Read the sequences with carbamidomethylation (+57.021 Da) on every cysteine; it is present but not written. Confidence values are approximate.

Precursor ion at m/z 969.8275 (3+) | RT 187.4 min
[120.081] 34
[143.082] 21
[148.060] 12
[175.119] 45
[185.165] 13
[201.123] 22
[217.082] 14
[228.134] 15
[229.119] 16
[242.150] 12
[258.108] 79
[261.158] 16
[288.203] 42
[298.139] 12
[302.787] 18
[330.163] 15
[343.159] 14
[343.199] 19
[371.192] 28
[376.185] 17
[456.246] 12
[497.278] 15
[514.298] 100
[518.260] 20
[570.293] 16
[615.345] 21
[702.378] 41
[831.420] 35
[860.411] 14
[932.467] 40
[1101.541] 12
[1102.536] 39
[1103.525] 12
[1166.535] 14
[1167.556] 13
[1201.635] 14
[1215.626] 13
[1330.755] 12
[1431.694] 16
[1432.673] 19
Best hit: AADLFLNDIQVLVSELSM[Oxidation]TESTPELR (near certain, 99%)
Mods: oxidation on M18
Elemental formula: C126H207N31O45S
Monoisotopic mass: 2906.4583 Da
Precursor error: +0.8 ppm
Intensity explained: 82%
Backbone bonds with an ion: 13 of 25
Protein match: Phosphoenolpyruvate carboxylase (ppc, B4F183)
Protein's organism: Proteus mirabilis
Measured neutral mass: 2906.461 Da
Order not shown by the fragments: L6-D8, I9-L16, S17-M18, P23-E24
Peak annotations:
imm(F) 120.081
b2 143.082
y1 175.119
int LS 201.123
int SE 217.082
int LN 228.134
int DL 229.119
int IQ 242.150
b3 258.108
int LF 261.158
y2 288.203
int SEL 330.163
int LND 343.159
a4 343.199
b4 371.192
int DLF 376.185
int LNDI 456.246
y4 514.298
b5 518.260
y5 615.345
y6 702.378
y7 831.420
b8 860.411
y8 932.467
y10-CH4SO 1102.536
y10 1166.535
y11-CH4SO 1215.626
y13-CH4SO 1431.694

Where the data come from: The study covers Candida albicans and Proteus mirabilis HI4320. Sample conditions: strain: HI4320; medium: KBM cell culture medium; treatment: none (unconditioned medium); time: 5 h. Proteolysis: trypsin. Source instrument: Q Exactive HF.